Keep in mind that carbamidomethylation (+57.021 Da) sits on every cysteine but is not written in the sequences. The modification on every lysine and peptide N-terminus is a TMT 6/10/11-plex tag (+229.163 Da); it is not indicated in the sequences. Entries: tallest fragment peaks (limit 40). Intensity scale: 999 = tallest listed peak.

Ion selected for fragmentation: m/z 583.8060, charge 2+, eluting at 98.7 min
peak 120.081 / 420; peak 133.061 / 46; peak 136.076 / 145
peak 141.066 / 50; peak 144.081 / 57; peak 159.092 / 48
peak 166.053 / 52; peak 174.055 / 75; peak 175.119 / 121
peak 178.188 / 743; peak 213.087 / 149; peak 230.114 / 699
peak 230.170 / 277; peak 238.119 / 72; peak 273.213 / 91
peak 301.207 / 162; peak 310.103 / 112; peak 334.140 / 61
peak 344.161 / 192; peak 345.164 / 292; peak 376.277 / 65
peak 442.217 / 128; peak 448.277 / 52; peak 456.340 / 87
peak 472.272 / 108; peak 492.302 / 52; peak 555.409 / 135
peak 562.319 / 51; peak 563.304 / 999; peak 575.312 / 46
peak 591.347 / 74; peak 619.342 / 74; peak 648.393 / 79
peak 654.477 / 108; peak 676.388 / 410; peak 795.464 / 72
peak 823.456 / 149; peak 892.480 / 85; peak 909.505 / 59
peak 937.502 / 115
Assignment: AFDLFNPN
Assignment confidence: 99%
Mods: only the fixed ones
Chemical formula: C52[13C]4H80N11[15N]O15
Calculated monoisotopic mass: 1165.5971 Da
Mass error: +0.3 ppm
Explained intensity: 58%
Protein match: Small ribosomal subunit protein mS23 (MRPS23, Q9Y3D9)
Species: Homo sapiens
Observed mass: 1165.597 Da
Termini: one end was not made by the enzyme
Order taken from the database: none
Peak labels:
120.081  imm. F
133.061  y1+
213.087  y2-NH3+
230.114  y2+
230.170  whole tag
273.213  a1+
301.207  b1+
344.161  y3+
448.277  b2+
563.304  b3+
648.393  a4+
676.388  b4+
795.464  a5+
823.456  b5+
909.505  a6+
937.502  b6+

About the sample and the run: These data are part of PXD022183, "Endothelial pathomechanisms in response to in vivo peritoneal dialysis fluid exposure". The sample derives from Homo sapiens. Proteins were cut into peptides with trypsin. Measured on Q Exactive (HCD).